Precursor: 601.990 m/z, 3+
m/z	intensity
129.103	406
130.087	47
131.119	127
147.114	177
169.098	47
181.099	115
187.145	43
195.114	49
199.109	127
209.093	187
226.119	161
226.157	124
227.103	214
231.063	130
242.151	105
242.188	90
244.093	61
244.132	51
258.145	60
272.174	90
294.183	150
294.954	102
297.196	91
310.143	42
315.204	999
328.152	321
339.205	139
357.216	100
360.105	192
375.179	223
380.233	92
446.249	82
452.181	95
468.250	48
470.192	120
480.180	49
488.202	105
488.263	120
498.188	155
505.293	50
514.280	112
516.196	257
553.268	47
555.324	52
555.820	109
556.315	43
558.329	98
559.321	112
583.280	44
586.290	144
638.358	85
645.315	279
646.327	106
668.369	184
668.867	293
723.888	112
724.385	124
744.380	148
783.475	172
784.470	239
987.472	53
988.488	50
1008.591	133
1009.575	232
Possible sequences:
1. EPIQPETPQ[+0.9840]PKPSVQK 60%
2. EPIQPETPQPKPSVQ[+0.9840]K 30%
From protein: DNA primase large subunit (PRIM2, P49643) | Observed mass: 1802.948 Da
What each peak is (first sequence): y_1-H2O (129.103); y_1-NH3 (130.087); y_1 (147.114); a_2 (199.109); b_2-H2O (209.093); b_2 (227.103); y_2-NH3 (258.145); internal PET-H2O (310.143); internal PET (328.152); internal PIQ (339.205); y_3-NH3 (357.216); b_4 (468.250); y_9++ (505.293); y_10++ (555.820); y_5 (558.329); y_12++ (668.867); y_13-H2O++ (723.888); y_13-NH3++ (724.385); y_7 (783.475); y_9 (1009.575)

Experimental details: The sample was obtained from Homo sapiens. Proteins were proteolysed with trypsin. Fragmentation was done with HCD.